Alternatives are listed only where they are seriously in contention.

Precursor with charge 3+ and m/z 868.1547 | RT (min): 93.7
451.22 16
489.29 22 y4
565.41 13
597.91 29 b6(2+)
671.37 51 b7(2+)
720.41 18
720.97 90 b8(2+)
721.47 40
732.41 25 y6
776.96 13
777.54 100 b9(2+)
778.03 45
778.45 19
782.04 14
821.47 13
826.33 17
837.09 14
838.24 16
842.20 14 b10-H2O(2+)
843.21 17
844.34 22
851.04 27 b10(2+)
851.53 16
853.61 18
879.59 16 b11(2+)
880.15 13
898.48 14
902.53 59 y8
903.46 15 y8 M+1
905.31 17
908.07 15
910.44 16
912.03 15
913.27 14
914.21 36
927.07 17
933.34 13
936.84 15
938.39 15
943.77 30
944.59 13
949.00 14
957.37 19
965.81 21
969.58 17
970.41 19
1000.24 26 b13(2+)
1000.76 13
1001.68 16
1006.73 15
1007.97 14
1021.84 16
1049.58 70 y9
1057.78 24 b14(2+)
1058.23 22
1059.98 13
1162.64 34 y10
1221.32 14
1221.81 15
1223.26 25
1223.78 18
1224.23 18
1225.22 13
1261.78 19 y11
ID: (tmtpro)-K(tmtpro)VEGTAFVIFGIQDGEQR
Posterior probability: 99%
Elemental formula: C105[13C]14H190N26[15N]4O34 | Precursor mass error: +0.4 ppm | Share of listed intensity explained: 42% | Backbone bonds with an ion: 9 of 17 | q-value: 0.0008 | Stretches of unproven order: K1-A6, G15-R18

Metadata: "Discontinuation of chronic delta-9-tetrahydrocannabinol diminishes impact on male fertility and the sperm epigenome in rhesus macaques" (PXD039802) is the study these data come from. Material from Macaca mulatta was analysed. Sample details: run type: fraction series; material: seminal fluid; mixed conditions: pre-THC, moderate THC, heavy THC and post-discontinuation samples plus pooled reference. Proteins were proteolysed with trypsin. Instrument of acquisition: Orbitrap Fusion. Fragment m/z values are accurate only to about 0.5.